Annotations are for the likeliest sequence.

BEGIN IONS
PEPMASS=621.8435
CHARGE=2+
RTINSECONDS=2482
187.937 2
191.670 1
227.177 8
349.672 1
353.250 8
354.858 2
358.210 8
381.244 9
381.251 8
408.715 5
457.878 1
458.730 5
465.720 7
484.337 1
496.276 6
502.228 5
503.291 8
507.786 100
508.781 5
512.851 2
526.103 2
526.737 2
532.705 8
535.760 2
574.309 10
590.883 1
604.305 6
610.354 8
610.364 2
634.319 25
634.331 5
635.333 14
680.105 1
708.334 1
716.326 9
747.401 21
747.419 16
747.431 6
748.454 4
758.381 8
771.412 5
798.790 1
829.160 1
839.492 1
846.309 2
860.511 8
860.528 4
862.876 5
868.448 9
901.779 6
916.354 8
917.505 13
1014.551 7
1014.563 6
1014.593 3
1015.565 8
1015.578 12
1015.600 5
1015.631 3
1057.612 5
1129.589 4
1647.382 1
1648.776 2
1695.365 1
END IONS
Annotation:
* 381.251 = int. PGLI
* 496.276 = b5
* 502.228 = int. IMEQ
* 503.291 = y4
* 507.786 = y9^2
* 634.319 = y5
* 747.401 = y6
* 917.505 = y8
* 1014.563 = y9
* 1015.565 = y9 isotope
* 1129.589 = y10
Peptide call: LDPGLIMEQVK
Certainty: high, 99%
Other candidates: none found
Mods: none
Chemical formula: C55H95N13O17S
Explained intensity: 44%
Bond coverage: 6 of 10
Species: Homo sapiens

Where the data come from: Sample from Homo sapiens. The sample: strain: HEK293T; material: cell lysate; extract: TiO2 phosphopeptide enrichment. The sample was digested using trypsin.